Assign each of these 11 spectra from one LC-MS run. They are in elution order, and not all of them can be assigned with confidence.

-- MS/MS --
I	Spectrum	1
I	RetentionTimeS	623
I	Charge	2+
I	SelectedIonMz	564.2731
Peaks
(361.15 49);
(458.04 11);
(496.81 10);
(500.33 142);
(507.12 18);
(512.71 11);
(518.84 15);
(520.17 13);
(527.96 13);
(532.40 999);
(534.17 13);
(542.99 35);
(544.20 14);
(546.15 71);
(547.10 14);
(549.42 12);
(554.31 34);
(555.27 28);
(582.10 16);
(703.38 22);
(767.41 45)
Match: [+229.1629]-QM[+15.9949]M[+15.9949]DVSR
Confidence: uncertain, 60%
Peak annotations:
y(3): 361.15
b(4): 767.41

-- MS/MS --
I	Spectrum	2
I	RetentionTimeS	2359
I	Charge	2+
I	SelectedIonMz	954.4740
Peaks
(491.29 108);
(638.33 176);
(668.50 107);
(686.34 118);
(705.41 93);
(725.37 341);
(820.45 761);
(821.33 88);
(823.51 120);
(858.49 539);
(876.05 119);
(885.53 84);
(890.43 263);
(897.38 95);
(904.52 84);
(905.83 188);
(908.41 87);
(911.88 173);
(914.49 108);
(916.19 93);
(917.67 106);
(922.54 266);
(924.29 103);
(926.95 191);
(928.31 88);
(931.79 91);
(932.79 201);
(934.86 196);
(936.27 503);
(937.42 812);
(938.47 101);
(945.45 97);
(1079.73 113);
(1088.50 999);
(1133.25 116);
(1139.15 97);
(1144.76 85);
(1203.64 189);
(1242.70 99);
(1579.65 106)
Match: [+229.1629]-VYNVDGPSNNATGQSR
Confidence: probable, 90%
Calculated monoisotopic mass: 1906.9336 Da
Mass error: -0.1 ppm
Share of listed intensity explained: 28%
Backbone bonds with an ion: 3 of 15
Source protein: Vang-like protein 1 (VANGL1, Q8TAA9)
Peak annotations:
y(11): 1088.50
b(5): 820.45
y(12): 1203.64
y(15): 1579.65
prec-H2O^2: 945.45
b(4): 705.41
b(5) 13C: 821.33

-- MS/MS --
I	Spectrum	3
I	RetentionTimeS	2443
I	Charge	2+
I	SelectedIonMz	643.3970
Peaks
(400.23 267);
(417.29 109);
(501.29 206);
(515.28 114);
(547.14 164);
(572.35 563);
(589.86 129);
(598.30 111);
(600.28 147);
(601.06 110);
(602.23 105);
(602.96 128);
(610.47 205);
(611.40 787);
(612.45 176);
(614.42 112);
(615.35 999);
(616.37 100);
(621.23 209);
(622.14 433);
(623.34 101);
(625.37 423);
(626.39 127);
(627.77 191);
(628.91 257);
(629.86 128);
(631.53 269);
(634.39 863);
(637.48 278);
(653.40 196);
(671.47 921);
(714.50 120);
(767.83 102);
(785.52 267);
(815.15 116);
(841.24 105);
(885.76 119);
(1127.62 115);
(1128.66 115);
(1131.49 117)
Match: [+229.1629]-EAAAVPAAK[+229.1629]
Confidence: probable, 90%
Calculated monoisotopic mass: 1284.7807 Da
Mass error: -1.0 ppm
Share of listed intensity explained: 42%
Backbone bonds with an ion: 3 of 8
Source protein: OTU domain-containing protein 1 (OTUD1, Q5VV17)
Peak annotations:
y(4): 615.35
b(5): 671.47
prec-H2O^2: 634.39
b(4): 572.35
y(6): 785.52
b(3): 501.29
b(5)-H2O: 653.40
y(5): 714.50
y(4) 13C: 616.37

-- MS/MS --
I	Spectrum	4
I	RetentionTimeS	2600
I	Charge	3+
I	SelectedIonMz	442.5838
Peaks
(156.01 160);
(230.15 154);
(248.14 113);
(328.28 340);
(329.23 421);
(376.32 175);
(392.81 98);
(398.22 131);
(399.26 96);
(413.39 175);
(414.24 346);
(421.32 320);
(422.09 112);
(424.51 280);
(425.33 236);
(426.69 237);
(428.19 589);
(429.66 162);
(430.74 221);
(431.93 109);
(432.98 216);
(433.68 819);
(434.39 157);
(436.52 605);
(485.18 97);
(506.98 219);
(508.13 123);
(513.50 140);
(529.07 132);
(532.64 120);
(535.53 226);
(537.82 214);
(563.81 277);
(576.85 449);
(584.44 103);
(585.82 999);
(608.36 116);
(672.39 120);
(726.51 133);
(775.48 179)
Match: [+229.1629]-AEPQALGPGTR
Confidence: uncertain, 60%
Peak annotations:
prec-H2O^3: 436.52
y(10)^2: 513.50
b(5): 726.51

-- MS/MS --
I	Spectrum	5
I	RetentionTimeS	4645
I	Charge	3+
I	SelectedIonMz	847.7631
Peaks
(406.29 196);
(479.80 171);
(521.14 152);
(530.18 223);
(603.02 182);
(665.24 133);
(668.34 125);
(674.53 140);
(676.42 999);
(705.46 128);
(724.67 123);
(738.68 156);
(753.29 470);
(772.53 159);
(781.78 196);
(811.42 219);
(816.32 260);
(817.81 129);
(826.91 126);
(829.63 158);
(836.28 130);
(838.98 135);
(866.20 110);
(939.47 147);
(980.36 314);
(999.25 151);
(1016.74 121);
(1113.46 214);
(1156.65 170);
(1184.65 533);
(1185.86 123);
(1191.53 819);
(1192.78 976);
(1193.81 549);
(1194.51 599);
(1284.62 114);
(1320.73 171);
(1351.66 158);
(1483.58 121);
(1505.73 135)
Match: [+229.1629]-SNNC[+57.0215]FQSSELEALENGK[+229.1629]R
Confidence: probable, 90%
Calculated monoisotopic mass: 2540.2695 Da
Mass error: -0.8 ppm
Share of listed intensity explained: 13%
Backbone bonds with an ion: 5 of 17
Source protein: FYVE, RhoGEF and PH domain-containing protein 6 (FGD6, Q6ZV73)
Peak annotations:
b(6): 980.36
y(17)^2: 1113.46
y(12)^2: 781.78
y(12)-H2O^2: 772.53
y(15)^2: 999.25
b(4): 705.46
y(7): 1016.74

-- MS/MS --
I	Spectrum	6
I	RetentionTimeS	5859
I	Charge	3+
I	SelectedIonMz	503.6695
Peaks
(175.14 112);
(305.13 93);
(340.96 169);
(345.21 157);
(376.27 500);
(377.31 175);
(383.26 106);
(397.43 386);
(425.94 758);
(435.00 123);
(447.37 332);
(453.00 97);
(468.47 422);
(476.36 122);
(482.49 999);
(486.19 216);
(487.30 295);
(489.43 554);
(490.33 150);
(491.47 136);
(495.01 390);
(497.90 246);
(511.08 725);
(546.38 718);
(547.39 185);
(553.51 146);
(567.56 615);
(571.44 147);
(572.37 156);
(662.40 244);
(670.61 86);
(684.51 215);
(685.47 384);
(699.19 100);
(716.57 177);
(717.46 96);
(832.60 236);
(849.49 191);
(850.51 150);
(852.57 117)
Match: [+229.1629]-LHSLIGLGIK[+229.1629]
Confidence: secure, 99%
Calculated monoisotopic mass: 1507.9856 Da
Mass error: +0.7 ppm
Share of listed intensity explained: 62%
Backbone bonds with an ion: 6 of 9
Source protein: Nucleolar protein 8 (NOL8, Q76FK4)
Peak annotations:
b(7)^2: 482.49
b(6)^2: 425.94
b(8)^2: 511.08
y(3): 546.38
b(9)^2 or b(3): 567.56
y(2): 489.43
y(1): 376.27
b(5)^2: 397.43
prec-H2O^3: 497.90
b(4)-H2O: 662.40
b(6)-H2O: 832.60
y(3) 13C: 547.39
y(5): 716.57
y(1) 13C: 377.31
b(4)^2: 340.96
y(2) 13C: 490.33
y(5) 13C: 717.46

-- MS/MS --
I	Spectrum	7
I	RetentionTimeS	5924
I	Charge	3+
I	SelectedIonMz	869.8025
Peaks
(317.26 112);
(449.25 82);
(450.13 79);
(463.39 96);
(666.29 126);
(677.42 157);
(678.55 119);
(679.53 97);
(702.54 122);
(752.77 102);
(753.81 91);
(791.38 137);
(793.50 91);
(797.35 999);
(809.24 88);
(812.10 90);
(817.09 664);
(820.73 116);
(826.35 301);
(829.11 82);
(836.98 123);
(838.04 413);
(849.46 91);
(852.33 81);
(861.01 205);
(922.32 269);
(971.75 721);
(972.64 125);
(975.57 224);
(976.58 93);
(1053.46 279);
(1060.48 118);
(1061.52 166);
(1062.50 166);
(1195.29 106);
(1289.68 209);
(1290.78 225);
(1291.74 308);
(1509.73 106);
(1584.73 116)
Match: [+229.1629]-K[+229.1629]EEEQATETQPIVYGNLSL
Confidence: probable, 90%
Calculated monoisotopic mass: 2606.3845 Da
Mass error: +0.4 ppm
Share of listed intensity explained: 34%
Backbone bonds with an ion: 7 of 18
Source protein: Isoform 2 of Clathrin heavy chain 1 (CLTC, Q00610-2)
Peak annotations:
b(13)^2: 971.75
b(10)^2: 817.09
b(14)^2: 1053.46
b(12)^2: 922.32
y(9): 975.57
y(6): 666.29
b(8)^2: 702.54
b(17)^2: 1195.29
b(9)^2: 752.77
y(9) 13C: 976.58

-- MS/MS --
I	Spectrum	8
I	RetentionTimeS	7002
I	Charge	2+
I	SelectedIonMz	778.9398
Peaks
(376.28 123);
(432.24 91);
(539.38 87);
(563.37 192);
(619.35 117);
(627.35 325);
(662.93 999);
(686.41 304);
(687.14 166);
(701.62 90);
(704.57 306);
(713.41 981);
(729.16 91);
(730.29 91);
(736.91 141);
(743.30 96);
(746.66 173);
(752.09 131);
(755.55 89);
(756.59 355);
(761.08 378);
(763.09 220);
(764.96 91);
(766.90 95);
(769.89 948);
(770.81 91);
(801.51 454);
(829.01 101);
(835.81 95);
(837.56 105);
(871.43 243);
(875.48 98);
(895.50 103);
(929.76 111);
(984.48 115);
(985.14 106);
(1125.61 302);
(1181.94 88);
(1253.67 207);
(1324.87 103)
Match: [+229.1629]-ETILDPNLQATL
Confidence: secure, 99%
Calculated monoisotopic mass: 1555.8660 Da
Mass error: -0.6 ppm
Share of listed intensity explained: 34%
Backbone bonds with an ion: 5 of 11
Source protein: Neuron navigator 1 (NAV1, Q8NEY1)
Peak annotations:
prec-H2O^2: 769.89
b(5): 801.51
y(7): 756.59
b(4): 686.41
b(8): 1125.61
y(8): 871.43
b(9): 1253.67
y(9): 984.48
y(4) or a(2): 432.24

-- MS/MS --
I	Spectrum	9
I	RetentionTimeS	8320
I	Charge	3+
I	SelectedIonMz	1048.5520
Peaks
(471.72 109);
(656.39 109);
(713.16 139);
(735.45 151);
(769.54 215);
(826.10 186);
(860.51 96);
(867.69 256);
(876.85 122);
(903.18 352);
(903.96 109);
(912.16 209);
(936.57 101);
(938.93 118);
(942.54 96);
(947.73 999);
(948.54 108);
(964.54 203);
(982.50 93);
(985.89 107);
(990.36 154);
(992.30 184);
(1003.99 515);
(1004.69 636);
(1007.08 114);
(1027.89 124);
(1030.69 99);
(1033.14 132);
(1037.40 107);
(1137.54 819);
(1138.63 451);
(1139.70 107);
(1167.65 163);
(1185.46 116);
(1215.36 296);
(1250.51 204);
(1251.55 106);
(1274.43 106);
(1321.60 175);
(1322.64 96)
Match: [+229.1629]-LSFPADGAEHGLLLTAALPTDAGVYVC[+57.0215]R
Confidence: probable, 90%
Calculated monoisotopic mass: 3142.6324 Da
Mass error: +0.6 ppm
Share of listed intensity explained: 61%
Backbone bonds with an ion: 8 of 27
Source protein: Obscurin-like protein 1 (OBSL1, O75147)
Peak annotations:
b(17)^2: 947.73
y(10): 1137.54
b(18)^2: 1003.99
y(10) 13C: 1138.63
b(16)-H2O^2: 903.18
b(15)-H2O^2: 867.69
b(13)^2: 769.54
b(16)^2: 912.16
y(11): 1250.51
b(14)^2: 826.10
y(12): 1321.60
b(12)^2: 713.16
b(15)^2: 876.85
b(4)-H2O or b(11)^2: 656.39
b(24)^2: 1274.43
y(11) 13C: 1251.55
y(18)-H2O^2: 936.57
b(6) or y(16)^2: 860.51
y(12) 13C: 1322.64

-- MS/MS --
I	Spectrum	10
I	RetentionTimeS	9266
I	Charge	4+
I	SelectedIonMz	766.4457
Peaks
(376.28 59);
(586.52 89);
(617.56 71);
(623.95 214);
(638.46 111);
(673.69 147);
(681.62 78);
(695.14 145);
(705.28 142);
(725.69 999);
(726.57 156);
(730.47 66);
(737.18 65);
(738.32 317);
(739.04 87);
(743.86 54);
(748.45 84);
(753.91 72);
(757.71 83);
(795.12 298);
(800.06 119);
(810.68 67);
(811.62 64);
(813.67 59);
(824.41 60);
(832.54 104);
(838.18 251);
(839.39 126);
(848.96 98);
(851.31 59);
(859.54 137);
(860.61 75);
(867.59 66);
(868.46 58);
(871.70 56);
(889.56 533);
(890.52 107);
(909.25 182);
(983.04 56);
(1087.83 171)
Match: [+229.1629]-LVSAGFQTAEELLEVK[+229.1629]PSELSK[+229.1629]
Confidence: probable, 90%
Calculated monoisotopic mass: 3061.7520 Da
Mass error: +0.6 ppm
Share of listed intensity explained: 40%
Backbone bonds with an ion: 8 of 21
Source protein: DNA repair protein RAD51 homolog 3 (RAD51C, O43502)
Peak annotations:
y(6): 889.56
b(12)^2: 738.32
b(13)^2: 795.12
y(7)^2: 623.95
b(15)^2: 909.25
b(16)^2: 1087.83
y(4) or y(15)-H2O^3: 705.28
b(14)^2: 859.54
y(6) 13C: 890.52
y(16)^3: 753.91
y(1): 376.28
y(11)^2: 851.31

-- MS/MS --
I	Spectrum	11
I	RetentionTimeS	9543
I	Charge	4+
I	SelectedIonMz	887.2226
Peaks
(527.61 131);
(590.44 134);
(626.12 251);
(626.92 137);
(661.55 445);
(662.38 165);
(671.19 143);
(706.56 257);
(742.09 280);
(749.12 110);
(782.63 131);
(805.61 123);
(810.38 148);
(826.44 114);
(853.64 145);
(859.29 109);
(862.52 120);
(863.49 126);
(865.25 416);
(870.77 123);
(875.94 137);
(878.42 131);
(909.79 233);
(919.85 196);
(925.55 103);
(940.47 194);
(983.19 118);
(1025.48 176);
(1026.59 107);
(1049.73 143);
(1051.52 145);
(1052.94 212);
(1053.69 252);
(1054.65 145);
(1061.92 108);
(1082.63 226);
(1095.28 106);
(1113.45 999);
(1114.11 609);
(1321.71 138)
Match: [+229.1629]-EATALFYGPAAPASGALPEGQVDSLLSIISSQR
Confidence: uncertain, 60%
Peak annotations:
y(22)^2: 1113.45
b(11)^2: 661.55
y(16)^2: 865.25
b(17)^2: 909.79
b(8): 1082.63
b(7): 1025.48
b(20)^2: 1051.52
b(11): 1321.71
y(5): 590.44
b(6): 862.52
b(7) 13C: 1026.59

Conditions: The sample was taken from Homo sapiens. Protein cleavage by trypsin. MS/MS on Orbitrap Fusion Lumos, fragmentation by CID. MS2 resolution: low (0.5 m/z tolerance).